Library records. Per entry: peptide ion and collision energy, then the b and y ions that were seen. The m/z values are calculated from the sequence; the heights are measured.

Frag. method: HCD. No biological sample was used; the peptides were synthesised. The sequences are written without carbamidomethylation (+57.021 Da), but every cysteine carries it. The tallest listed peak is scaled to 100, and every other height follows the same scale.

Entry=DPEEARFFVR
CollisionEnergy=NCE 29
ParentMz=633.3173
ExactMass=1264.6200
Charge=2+
| Peak m/z | Abundance | label |
| :--- | :--- | :--- |
| 175.119 | 3 | y1 |
| 398.235 | 3 | y6 2+ |
| 462.756 | 2 | y7 2+ |
| 575.804 | 100 | y9 2+ |

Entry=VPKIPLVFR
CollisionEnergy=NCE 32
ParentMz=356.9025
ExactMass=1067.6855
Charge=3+
| Peak m/z | Abundance | label |
| :--- | :--- | :--- |
| 175.119 | 22 | y1 |
| 197.128 | 2 | b2 |
| 268.184 | 2 | b5 2+ |
| 316.200 | 4 | y5 2+ |
| 322.187 | 26 | y2 |
| 325.223 | 2 | b3 |
| 421.256 | 33 | y3 |
| 438.307 | 9 | b4 |
| 534.340 | 12 | y4 |
| 535.360 | 6 | b5 |
| 631.393 | 100 | y5 |
| 648.444 | 2 | b6 |
| 744.477 | 26 | y6 |
| 872.572 | 7 | y7 |

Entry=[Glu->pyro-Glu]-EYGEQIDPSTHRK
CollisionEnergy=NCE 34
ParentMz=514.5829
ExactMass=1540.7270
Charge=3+
| Peak m/z | Abundance | label |
| :--- | :--- | :--- |
| 147.113 | 1 | y1 |
| 271.164 | 1 | y4 2+ |
| 275.103 | 17 | b2 |
| 303.214 | 3 | y2 |
| 314.680 | 3 | y5 2+ |
| 332.124 | 2 | b3 |
| 363.206 | 100 | y6 2+ |
| 420.720 | 18 | y7 2+ |
| 440.273 | 6 | y3 |
| 461.167 | 4 | b4 |
| 477.262 | 11 | y8 2+ |
| 589.225 | 1 | b5 |
| 605.812 | 1 | y10 2+ |
| 628.353 | 11 | y5 |
| 634.323 | 6 | y11 2+ |
| 725.405 | 36 | y6 |
| 840.432 | 8 | y7 |
| 953.516 | 2 | y8 |

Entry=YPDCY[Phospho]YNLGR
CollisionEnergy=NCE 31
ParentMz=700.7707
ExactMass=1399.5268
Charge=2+
| Peak m/z | Abundance | label |
| :--- | :--- | :--- |
| 175.119 | 7 | y1 |
| 232.140 | 11 | y2 |
| 261.123 | 4 | b2 |
| 345.224 | 4 | y3 |
| 376.150 | 4 | b3 |
| 459.267 | 6 | y4 |
| 513.199 | 5 | y7 2+ |
| 570.713 | 3 | y8 2+ |
| 619.239 | 100 | y9 2+ |
| 622.331 | 11 | y5 |
| 779.211 | 2 | b5 |
| 865.360 | 11 | y6 |
| 1025.391 | 18 | y7 |
| 1056.317 | 2 | b7 |
| 1140.418 | 32 | y8 |
| 1237.471 | 7 | y9 |

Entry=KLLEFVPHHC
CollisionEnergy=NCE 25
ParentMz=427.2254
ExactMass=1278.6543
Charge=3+
| Peak m/z | Abundance | label |
| :--- | :--- | :--- |
| 179.048 | 7 | y1 |
| 275.613 | 47 | y4 2+ |
| 316.107 | 27 | y2 |
| 325.147 | 3 | y5 2+ |
| 355.270 | 2 | b3 |
| 398.682 | 2 | y6 2+ |
| 453.166 | 11 | y3 |
| 484.313 | 15 | b4 |
| 519.745 | 4 | y8 2+ |
| 550.219 | 100 | y4 |
| 551.314 | 2 | b9 2+ |
| 576.287 | 3 | y9 2+ |
| 631.381 | 69 | b5 |
| 649.287 | 4 | y5 |
| 730.450 | 9 | b6 |
| 796.356 | 6 | y6 |
| 925.398 | 5 | y7 |
| 964.561 | 1 | b8 |

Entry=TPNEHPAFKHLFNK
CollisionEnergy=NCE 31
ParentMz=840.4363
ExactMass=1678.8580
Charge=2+
| Peak m/z | Abundance | label |
| :--- | :--- | :--- |
| 147.113 | 7 | y1 |
| 199.108 | 11 | b2 |
| 261.156 | 27 | y2 |
| 313.151 | 5 | b3 |
| 408.224 | 32 | y3 |
| 442.193 | 27 | b4 |
| 521.308 | 15 | y4 |
| 579.252 | 48 | b5 |
| 619.843 | 13 | y10 2+ |
| 636.828 | 9 | b11 2+ |
| 658.367 | 24 | y5 |
| 684.365 | 6 | y11 2+ |
| 710.362 | 14 | b12 2+ |
| 741.386 | 14 | y12 2+ |
| 747.342 | 6 | b7 |
| 767.383 | 21 | b13 2+ |
| 786.462 | 8 | y6 |
| 789.912 | 21 | y13 2+ |
| 894.410 | 8 | b8 |
| 933.531 | 9 | y7 |
| 1004.568 | 6 | y8 |
| 1022.505 | 12 | b9 |
| 1101.620 | 100 | y9 |
| 1159.564 | 2 | b10 |
| 1238.679 | 19 | y10 |
| 1272.648 | 13 | b11 |
| 1367.722 | 4 | y11 |
| 1419.717 | 6 | b12 |
| 1481.765 | 7 | y12 |

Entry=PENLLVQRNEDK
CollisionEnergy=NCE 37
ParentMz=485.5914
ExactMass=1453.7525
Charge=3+
| Peak m/z | Abundance | label |
| :--- | :--- | :--- |
| 147.113 | 62 | y1 |
| 227.103 | 93 | b2 |
| 262.140 | 62 | y2 |
| 341.146 | 100 | b3 |
| 391.182 | 4 | y3 |
| 395.196 | 7 | y6 2+ |
| 444.730 | 22 | y7 2+ |
| 454.230 | 40 | b4 |
| 475.775 | 1 | b8 2+ |
| 501.272 | 29 | y8 2+ |
| 505.225 | 10 | y4 |
| 557.814 | 16 | y9 2+ |
| 567.314 | 9 | b5 |
| 597.317 | 2 | b10 2+ |
| 614.836 | 19 | y10 2+ |
| 661.326 | 27 | y5 |
| 679.357 | 13 | y11 2+ |
| 789.385 | 51 | y6 |
| 888.453 | 79 | y7 |
| 1001.537 | 54 | y8 |
| 1114.621 | 10 | y9 |
| 1228.664 | 1 | y10 |

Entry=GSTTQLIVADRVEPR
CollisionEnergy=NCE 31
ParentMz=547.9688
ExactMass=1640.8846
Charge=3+
| Peak m/z | Abundance | label |
| :--- | :--- | :--- |
| 145.061 | 6 | b2 |
| 175.119 | 5 | y1 |
| 272.172 | 61 | y2 |
| 328.696 | 10 | y5 2+ |
| 347.156 | 1 | b4 |
| 386.209 | 3 | y6 2+ |
| 421.728 | 13 | y7 2+ |
| 471.262 | 31 | y8 2+ |
| 475.215 | 1 | b5 |
| 500.283 | 2 | y4 |
| 527.804 | 66 | y9 2+ |
| 584.346 | 100 | y10 2+ |
| 588.299 | 2 | b6 |
| 648.375 | 88 | y11 2+ |
| 656.384 | 3 | y5 |
| 698.899 | 76 | y12 2+ |
| 749.423 | 28 | y13 2+ |

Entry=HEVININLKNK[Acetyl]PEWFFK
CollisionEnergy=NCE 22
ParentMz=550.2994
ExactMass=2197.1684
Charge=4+
| Peak m/z | Abundance | label |
| :--- | :--- | :--- |
| 147.113 | 14 | y1 |
| 240.134 | 5 | b4 2+ |
| 267.109 | 4 | b2 |
| 294.181 | 4 | y2 |
| 297.156 | 14 | b5 2+ |
| 353.698 | 16 | b6 2+ |
| 366.177 | 16 | b3 |
| 410.719 | 5 | b7 2+ |
| 427.216 | 25 | y6 2+ |
| 441.250 | 6 | y3 |
| 449.258 | 13 | b11 3+ |
| 467.261 | 5 | b8 2+ |
| 479.261 | 33 | b4 |
| 498.270 | 4 | y11 3+ |
| 535.964 | 20 | y12 3+ |
| 588.330 | 6 | b10 2+ |
| 593.304 | 74 | b5 |
| 627.329 | 24 | y4 |
| 633.338 | 24 | y9 2+ |
| 673.383 | 34 | b11 2+ |
| 689.880 | 39 | y10 2+ |
| 706.388 | 31 | b6 |
| 746.901 | 100 | y11 2+ |
| 756.372 | 6 | y5 |
| 786.431 | 13 | b13 2+ |
| 803.443 | 17 | y12 2+ |
| 853.424 | 43 | y6 |

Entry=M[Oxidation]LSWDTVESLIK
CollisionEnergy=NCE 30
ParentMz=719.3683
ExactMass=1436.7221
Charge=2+
| Peak m/z | Abundance | label |
| :--- | :--- | :--- |
| 147.113 | 19 | y1 |
| 260.197 | 16 | y2 |
| 261.127 | 79 | b2 |
| 348.159 | 29 | b3 |
| 373.281 | 4 | y3 |
| 460.313 | 24 | y4 |
| 589.356 | 30 | y5 |
| 688.424 | 22 | y6 |
| 789.472 | 38 | y7 |
| 904.499 | 72 | y8 |
| 1090.578 | 58 | y9 |
| 1177.610 | 100 | y10 |
| 1290.694 | 9 | y11 |

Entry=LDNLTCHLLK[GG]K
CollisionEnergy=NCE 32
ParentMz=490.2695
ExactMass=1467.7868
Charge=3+
| Peak m/z | Abundance | label |
| :--- | :--- | :--- |
| 147.113 | 54 | y1 |
| 229.118 | 50 | b2 |
| 343.161 | 31 | b3 |
| 376.742 | 14 | y5 2+ |
| 389.251 | 66 | y2 |
| 456.758 | 19 | y6 2+ |
| 502.335 | 53 | y3 |
| 507.282 | 56 | y7 2+ |
| 563.824 | 44 | y8 2+ |
| 615.419 | 39 | y4 |
| 620.845 | 78 | y9 2+ |
| 678.359 | 100 | y10 2+ |
| 752.478 | 49 | y5 |
| 854.383 | 14 | b7 |
| 912.508 | 57 | y6 |
| 967.467 | 16 | b8 |
| 1013.556 | 60 | y7 |

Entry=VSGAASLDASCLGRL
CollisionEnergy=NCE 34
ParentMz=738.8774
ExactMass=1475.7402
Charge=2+
| Peak m/z | Abundance | label |
| :--- | :--- | :--- |
| 132.102 | 2 | y1 |
| 187.108 | 17 | b2 |
| 244.129 | 31 | b3 |
| 288.203 | 5 | y2 |
| 315.166 | 18 | b4 |
| 345.224 | 21 | y3 |
| 386.203 | 8 | b5 |
| 458.309 | 12 | y4 |
| 473.235 | 3 | b6 |
| 586.320 | 1 | b7 |
| 618.339 | 16 | y5 |
| 701.346 | 1 | b8 |
| 705.371 | 36 | y6 |
| 776.408 | 80 | y7 |
| 891.435 | 100 | y8 |
| 1004.519 | 50 | y9 |
| 1091.551 | 93 | y10 |
| 1162.589 | 55 | y11 |
| 1233.626 | 7 | y12 |
| 1290.647 | 22 | y13 |
| 1377.679 | 13 | y14 |

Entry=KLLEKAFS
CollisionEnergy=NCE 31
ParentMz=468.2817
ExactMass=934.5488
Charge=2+
| Peak m/z | Abundance | label |
| :--- | :--- | :--- |
| 106.050 | 17 | y1 |
| 242.186 | 27 | b2 |
| 253.118 | 53 | y2 |
| 342.226 | 7 | b6 2+ |
| 355.270 | 17 | b3 |
| 415.760 | 23 | b7 2+ |
| 452.250 | 60 | y4 |
| 484.313 | 33 | b4 |
| 581.293 | 37 | y5 |
| 612.408 | 17 | b5 |
| 683.445 | 30 | b6 |
| 694.377 | 100 | y6 |
| 807.461 | 53 | y7 |
| 830.513 | 7 | b7 |

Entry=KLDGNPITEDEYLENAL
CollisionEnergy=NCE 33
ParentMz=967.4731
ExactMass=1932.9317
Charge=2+
| Peak m/z | Abundance | label |
| :--- | :--- | :--- |
| 132.102 | 14 | y1 |
| 203.139 | 37 | y2 |
| 242.186 | 7 | b2 |
| 317.182 | 24 | y3 |
| 357.213 | 15 | b3 |
| 414.235 | 6 | b4 |
| 420.235 | 5 | b8 2+ |
| 446.225 | 11 | y4 |
| 528.278 | 63 | b5 |
| 542.269 | 32 | b10 2+ |
| 559.309 | 5 | y5 |
| 606.791 | 33 | b11 2+ |
| 625.330 | 15 | b6 |
| 688.322 | 20 | b12 2+ |
| 722.372 | 4 | y6 |
| 738.414 | 100 | b7 |
| 744.864 | 10 | b13 2+ |
| 809.386 | 6 | b14 2+ |
| 839.462 | 31 | b8 |
| 866.407 | 3 | b15 2+ |
| 901.926 | 31 | b16 2+ |
| 968.505 | 28 | b9 |
| 1083.532 | 28 | b10 |
| 1212.574 | 83 | b11 |
| 1375.638 | 51 | b12 |
| 1488.722 | 8 | b13 |